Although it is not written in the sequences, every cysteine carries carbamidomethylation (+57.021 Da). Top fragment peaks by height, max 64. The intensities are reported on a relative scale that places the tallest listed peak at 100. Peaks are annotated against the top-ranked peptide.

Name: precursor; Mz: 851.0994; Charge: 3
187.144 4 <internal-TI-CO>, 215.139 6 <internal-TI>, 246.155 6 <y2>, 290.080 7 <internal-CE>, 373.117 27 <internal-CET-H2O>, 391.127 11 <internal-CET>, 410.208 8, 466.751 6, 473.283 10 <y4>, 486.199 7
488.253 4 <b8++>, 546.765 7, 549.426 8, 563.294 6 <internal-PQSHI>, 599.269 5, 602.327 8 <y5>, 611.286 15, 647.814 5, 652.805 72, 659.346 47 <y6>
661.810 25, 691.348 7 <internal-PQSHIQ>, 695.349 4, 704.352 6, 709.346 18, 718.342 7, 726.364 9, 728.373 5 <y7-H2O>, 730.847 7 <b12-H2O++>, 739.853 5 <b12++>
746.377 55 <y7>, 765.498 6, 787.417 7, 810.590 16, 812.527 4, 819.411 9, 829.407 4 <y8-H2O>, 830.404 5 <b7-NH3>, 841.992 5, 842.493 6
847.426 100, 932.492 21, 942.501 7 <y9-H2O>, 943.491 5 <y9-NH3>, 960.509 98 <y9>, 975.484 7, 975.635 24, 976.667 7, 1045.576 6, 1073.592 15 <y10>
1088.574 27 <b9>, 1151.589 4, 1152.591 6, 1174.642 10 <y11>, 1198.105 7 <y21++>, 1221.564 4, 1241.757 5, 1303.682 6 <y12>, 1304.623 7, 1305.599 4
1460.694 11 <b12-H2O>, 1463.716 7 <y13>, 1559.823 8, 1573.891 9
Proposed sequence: (+43.01)-IPQSHIQQICETILTSGENLAR
Probability: 0.99
Elemental formula: C107H179N33O37S; Theoretical neutral mass: 2550.2860 Da; Error: -3.8 ppm; Species: Homo sapiens; Order not shown by the fragments: P2-Q8, L14-T15, N19-L20, A21-R22

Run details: The biological source of the sample is Homo sapiens. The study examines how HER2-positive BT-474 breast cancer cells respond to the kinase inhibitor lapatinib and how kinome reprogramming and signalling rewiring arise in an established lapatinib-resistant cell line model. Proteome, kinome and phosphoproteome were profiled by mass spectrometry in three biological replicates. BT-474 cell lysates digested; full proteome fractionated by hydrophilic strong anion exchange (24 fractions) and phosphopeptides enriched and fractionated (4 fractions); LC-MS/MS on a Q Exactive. The enzyme used for digestion was trypsin. Ions fragmented via HCD.